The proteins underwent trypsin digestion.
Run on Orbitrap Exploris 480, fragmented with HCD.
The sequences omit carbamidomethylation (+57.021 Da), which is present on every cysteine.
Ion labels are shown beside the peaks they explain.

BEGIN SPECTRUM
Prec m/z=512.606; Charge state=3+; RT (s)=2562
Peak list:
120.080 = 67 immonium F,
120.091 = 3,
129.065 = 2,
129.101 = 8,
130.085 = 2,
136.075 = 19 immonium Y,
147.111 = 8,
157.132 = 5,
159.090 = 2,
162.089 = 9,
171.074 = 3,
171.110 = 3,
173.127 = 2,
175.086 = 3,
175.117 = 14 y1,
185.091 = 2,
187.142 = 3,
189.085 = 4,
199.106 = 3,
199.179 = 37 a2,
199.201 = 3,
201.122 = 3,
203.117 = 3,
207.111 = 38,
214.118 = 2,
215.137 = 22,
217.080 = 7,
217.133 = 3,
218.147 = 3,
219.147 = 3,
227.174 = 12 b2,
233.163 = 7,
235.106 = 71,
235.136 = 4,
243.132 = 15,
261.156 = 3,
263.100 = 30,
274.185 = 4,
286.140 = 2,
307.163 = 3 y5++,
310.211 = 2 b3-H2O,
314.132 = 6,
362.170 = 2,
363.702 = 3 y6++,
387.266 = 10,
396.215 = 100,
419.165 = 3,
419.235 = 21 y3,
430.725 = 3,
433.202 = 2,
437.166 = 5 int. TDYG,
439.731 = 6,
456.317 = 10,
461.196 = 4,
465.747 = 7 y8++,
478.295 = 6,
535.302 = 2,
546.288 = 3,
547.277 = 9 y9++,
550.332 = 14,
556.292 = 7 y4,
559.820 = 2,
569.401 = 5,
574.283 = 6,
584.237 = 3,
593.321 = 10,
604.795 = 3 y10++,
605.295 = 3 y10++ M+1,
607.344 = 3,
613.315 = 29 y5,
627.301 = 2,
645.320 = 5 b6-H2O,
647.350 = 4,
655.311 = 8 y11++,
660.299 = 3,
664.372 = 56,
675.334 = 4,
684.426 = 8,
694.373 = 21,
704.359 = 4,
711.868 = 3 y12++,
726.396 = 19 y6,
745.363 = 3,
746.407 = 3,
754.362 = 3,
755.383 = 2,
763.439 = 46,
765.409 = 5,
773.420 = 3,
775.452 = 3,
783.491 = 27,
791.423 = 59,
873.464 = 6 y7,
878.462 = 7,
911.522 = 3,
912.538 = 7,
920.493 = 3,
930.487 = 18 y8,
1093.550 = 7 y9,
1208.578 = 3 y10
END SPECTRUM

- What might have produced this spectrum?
  ILTDYGFIGHPFR - high

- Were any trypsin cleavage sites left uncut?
  Zero missed sites.

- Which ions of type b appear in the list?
  b2.